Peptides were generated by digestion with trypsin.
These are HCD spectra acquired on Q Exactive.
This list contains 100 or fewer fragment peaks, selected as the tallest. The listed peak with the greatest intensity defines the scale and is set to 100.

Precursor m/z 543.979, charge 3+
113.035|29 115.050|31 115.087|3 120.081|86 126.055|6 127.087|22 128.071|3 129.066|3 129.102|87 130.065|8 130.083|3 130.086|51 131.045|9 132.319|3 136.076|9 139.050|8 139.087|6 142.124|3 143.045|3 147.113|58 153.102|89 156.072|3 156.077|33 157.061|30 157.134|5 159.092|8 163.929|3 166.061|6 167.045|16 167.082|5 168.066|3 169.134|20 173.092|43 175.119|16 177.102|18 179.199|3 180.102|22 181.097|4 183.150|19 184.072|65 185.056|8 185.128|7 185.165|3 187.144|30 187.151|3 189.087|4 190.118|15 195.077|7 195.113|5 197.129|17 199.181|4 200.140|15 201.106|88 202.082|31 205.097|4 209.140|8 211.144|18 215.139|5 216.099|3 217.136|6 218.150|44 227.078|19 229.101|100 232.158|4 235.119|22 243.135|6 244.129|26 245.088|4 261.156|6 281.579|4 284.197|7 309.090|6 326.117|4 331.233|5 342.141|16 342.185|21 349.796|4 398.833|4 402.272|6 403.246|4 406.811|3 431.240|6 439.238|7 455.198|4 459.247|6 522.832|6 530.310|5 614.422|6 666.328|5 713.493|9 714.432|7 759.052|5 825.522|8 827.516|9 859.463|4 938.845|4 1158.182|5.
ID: [+43.0058]-SNPMLPPHVVLAIAK (confidence 90%)
Precursor neutral mass: 1628.915 Da
Assigned peaks:
129.102 y_1-H2O
130.086 y_1-NH3
131.045 b_1
147.113 y_1
200.140 y_2-H2O
218.150 y_2
227.078 b_2-H2O
245.088 b_2
331.233 y_3
342.141 b_3
402.272 y_4
522.832 y_10^2+
614.422 y_6
713.493 y_7